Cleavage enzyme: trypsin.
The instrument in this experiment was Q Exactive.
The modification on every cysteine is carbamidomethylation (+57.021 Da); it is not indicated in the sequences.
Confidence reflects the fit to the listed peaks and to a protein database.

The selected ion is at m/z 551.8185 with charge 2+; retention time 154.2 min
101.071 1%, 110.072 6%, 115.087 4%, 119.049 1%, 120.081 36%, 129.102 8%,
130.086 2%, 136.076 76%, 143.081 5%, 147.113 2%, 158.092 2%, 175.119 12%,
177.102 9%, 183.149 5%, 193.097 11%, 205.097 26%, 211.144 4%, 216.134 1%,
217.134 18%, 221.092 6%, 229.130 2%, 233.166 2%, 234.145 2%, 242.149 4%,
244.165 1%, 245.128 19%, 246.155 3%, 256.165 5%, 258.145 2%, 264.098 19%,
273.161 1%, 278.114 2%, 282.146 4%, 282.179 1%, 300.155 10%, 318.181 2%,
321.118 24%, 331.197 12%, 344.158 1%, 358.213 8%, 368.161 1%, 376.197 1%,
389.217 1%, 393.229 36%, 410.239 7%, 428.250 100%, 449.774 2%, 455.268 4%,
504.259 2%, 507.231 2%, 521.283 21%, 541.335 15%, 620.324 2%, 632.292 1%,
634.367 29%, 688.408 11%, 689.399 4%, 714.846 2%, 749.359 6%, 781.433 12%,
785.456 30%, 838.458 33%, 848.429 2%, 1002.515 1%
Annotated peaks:
| m/z | ion |
|---|---|
| 147.113 | y1 +K |
| 234.145 | y2 +S |
| 331.197 | y3 +P |
| 428.250 | y4 +P |
| 541.335 | y5 +L |
| 688.408 | y6 +F |
| 785.456 | y7 +P |
| 393.229 | y7++ |
| 449.774 | y8++ +L |
| 205.097 | b2 +FG |
| 318.181 | b3 +L |
| 129.102 | y1-H2O |
| 130.086 | y1-NH3 |
| 216.134 | y2-H2O |
| 410.239 | y4-H2O |
| 177.102 | a2 |
| 183.149 | internal-LP-CO |
| 211.144 | internal-LP |
| 217.134 | internal-PF-CO |
| 245.128 | internal-PF |
| 282.146 | internal-PPS |
| 358.213 | internal-LPF |
| 455.268 | internal-PFLP |
| 120.081 | F immonium |
Interpretation: FGLPFLPPSK, 0.99
Modified residues: none | Chemical formula: C56H83N11O12 | Monoisotopic mass: 1101.6223 Da | Mass error: +0.2 ppm | Share of listed intensity explained: 53% | Backbone bonds with an ion: 8 of 9 | Observed mass: 1101.622 Da | Stretches of unproven order: F1-G2